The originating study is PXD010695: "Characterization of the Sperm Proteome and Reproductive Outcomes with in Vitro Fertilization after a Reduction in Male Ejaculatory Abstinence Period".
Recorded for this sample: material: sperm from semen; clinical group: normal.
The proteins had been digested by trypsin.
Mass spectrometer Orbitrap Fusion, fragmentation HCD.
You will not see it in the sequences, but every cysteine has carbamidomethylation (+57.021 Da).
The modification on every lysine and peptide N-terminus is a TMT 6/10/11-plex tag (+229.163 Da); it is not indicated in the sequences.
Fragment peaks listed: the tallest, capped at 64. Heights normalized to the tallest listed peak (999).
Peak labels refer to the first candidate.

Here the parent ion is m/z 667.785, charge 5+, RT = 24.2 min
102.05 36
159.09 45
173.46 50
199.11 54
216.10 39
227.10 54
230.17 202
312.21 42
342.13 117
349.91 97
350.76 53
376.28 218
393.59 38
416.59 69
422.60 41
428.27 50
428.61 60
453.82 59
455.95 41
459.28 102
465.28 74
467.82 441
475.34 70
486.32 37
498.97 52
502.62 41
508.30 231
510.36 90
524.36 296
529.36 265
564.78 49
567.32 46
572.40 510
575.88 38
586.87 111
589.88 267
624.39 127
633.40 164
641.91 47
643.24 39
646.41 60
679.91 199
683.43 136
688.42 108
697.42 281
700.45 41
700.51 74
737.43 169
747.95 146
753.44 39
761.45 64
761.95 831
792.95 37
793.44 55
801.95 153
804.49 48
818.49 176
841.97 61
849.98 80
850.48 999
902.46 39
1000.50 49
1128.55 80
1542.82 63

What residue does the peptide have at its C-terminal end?
The residue is lysine (K).

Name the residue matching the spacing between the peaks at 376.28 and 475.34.
The spacing of 99.06 matches valine (V), whose residue mass is 99.07.

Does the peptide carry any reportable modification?
Negative.

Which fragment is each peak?
imm(E) 102.05
imm(W) 159.09
internal PE-CO 199.11
internal SQ 216.10
internal PE 227.10
tag ion 230.17
b4 3+ 312.21
internal PED 342.13
b5 3+ 349.91
b2 2+ 350.76
y1 376.28
b6 3+ 393.59
b7 3+ 422.60
b8 3+ 465.28
b4 2+ 467.82
y2 475.34
internal KQ 486.32
b9 3+ 508.30
b5 2+ 524.36
y5 2+ 529.36
y10 3+ 567.32
y3 572.40
y6 2+ 586.87
b6 2+ 589.88
b7-H2O 2+ 624.39
b7 2+ 633.40
internal PEDWD 643.24
y7 2+ 679.91
y4-NH3 683.43
b8-H2O 2+ 688.42
b8 2+ 697.42
y4 700.45
b2 700.51
y8 2+ 737.43
b9-NH3 2+ 753.44
b9 2+ 761.95
y9-H2O 2+ 792.95
y9-NH3 2+ 793.44
y9 2+ 801.95
b10 2+ 818.49
y10-NH3 2+ 841.97
y10 2+ 850.48
internal PEDWDK 1000.50

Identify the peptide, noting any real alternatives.
#1 IKPHLMSQELPEDWDKQPVK 99%